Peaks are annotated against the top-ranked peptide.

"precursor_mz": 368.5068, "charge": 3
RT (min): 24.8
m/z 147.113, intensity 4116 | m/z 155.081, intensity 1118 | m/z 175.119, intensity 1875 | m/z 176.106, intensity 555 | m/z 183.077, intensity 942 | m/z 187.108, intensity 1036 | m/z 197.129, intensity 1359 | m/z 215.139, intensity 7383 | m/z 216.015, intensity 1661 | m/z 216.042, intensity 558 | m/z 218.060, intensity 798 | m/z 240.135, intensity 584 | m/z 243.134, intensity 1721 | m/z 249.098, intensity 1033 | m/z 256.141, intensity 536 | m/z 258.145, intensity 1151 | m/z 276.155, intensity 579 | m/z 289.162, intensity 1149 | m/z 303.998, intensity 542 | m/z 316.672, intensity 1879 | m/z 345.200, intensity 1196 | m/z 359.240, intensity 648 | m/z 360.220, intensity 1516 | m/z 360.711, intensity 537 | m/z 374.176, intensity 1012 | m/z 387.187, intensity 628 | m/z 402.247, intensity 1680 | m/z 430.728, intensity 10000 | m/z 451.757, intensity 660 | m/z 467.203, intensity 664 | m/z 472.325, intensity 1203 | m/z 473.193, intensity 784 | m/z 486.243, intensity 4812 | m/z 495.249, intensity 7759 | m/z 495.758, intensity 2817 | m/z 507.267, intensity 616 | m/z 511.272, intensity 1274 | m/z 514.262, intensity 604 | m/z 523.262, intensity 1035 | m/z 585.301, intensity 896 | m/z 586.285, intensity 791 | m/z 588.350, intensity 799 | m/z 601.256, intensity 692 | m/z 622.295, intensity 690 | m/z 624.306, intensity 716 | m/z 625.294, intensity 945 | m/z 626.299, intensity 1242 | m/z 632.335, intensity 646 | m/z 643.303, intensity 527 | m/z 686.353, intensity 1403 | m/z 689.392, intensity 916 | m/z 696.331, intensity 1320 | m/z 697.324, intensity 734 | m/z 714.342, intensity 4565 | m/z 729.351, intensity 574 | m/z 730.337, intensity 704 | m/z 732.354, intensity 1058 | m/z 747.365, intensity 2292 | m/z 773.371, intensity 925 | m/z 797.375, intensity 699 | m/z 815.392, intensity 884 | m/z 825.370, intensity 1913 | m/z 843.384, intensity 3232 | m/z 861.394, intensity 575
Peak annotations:
175.119: y1 +R
511.272: y4 +HAQ
256.141: y4^2
626.299: y5 +D
773.371: y6 +F
387.187: y6^2
467.203: y7^2 +C[+57.0215]
First choice: LGC[+57.0215]FDHAQR 90%
Calculated mass: 1102.4978 Da
Mass error: +0.7 ppm
Matched intensity: 7%
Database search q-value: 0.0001
Source protein: (E3-independent) E2 ubiquitin-conjugating enzyme (UBE2O, F1N3I3)
Position in protein: 337-345
Organism: Bos taurus
Observed mass: 1102.499 Da
Order not shown by the fragments: L1-G2, H6-Q8

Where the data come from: The sample originates from Bos taurus. Recorded for this sample: material: testes parenchyma. Protease: trypsin. MS2 spectra: HCD, acquired on Q Exactive.